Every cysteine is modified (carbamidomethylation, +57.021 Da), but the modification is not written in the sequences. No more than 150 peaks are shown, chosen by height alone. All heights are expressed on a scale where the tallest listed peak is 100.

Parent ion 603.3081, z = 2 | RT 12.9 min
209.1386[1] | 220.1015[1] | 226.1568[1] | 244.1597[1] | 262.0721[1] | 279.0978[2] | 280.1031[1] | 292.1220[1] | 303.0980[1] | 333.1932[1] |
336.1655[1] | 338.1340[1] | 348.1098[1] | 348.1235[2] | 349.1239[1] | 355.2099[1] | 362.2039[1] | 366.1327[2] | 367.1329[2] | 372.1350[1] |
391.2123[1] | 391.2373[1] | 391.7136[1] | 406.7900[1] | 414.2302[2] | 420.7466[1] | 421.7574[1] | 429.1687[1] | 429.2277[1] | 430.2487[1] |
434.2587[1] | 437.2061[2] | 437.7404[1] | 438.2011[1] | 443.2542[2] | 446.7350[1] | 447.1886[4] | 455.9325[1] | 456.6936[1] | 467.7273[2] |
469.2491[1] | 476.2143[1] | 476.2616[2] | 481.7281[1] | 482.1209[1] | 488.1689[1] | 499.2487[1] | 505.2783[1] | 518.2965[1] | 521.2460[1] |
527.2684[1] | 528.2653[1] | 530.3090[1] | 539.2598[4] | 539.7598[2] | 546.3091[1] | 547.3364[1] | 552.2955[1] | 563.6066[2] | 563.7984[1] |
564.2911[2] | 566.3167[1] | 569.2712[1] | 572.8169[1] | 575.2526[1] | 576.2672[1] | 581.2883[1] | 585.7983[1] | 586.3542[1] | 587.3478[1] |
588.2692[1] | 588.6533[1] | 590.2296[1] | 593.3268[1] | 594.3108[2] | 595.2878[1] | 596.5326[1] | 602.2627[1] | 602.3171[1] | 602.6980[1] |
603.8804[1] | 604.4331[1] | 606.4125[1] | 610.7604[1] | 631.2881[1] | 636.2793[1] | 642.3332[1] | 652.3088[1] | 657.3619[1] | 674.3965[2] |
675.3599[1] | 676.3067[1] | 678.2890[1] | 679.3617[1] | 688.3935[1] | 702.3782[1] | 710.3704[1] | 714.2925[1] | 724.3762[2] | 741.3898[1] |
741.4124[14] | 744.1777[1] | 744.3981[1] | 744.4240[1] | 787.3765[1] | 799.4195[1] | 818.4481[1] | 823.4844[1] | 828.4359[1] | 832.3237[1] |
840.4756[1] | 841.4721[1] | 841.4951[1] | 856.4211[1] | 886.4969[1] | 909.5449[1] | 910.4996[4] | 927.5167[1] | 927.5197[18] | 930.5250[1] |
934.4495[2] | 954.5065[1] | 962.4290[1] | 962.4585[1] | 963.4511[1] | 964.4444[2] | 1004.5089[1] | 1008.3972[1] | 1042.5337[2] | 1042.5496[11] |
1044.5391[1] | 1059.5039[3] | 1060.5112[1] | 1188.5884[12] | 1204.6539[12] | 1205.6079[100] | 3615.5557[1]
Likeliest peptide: YDSVHGRFPK
Probability: 99%
Modified residues: none
Formula: C55H80N16O15
Error: +2.3 ppm
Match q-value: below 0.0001
Neutral mass: 1204.602 Da
Residues whose order the peaks leave open: H5-G6
Explained peaks: y2-H2O+ at 226.1568, b2+ at 279.0978, a3+ at 338.1340, b3-H2O+ at 348.1235, b3-H2O+ isotope at 349.1239, b3+ at 366.1327, y3+ at 391.2373, y7++ at 420.7466, b4-H2O+ at 447.1886, b8++ at 481.7281, b9-H2O++ at 521.2460, y4-NH3+ at 530.3090, y4+ at 547.3364, precursor-H2O++ at 594.3108, y6+ at 741.4124, y8-NH3+ at 910.4996, y8+ at 927.5197, a8+ at 934.4495, b8+ at 962.4585, y9+ at 1042.5496, b9+ at 1059.5039, b9+ isotope at 1060.5112, precursor+ at 1205.6079

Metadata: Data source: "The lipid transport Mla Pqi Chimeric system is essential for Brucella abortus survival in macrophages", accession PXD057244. Taxon: Brucella abortus. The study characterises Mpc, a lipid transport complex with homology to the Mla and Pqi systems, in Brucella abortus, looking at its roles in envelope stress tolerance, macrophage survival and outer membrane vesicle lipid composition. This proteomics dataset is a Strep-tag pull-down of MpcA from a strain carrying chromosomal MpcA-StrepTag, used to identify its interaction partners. Sample details: material: cell lysate; extract: Strep-tag affinity pull-down of MpcA (MagStrep XT beads). Protein cleavage by trypsin. Instrument: timsTOF Pro.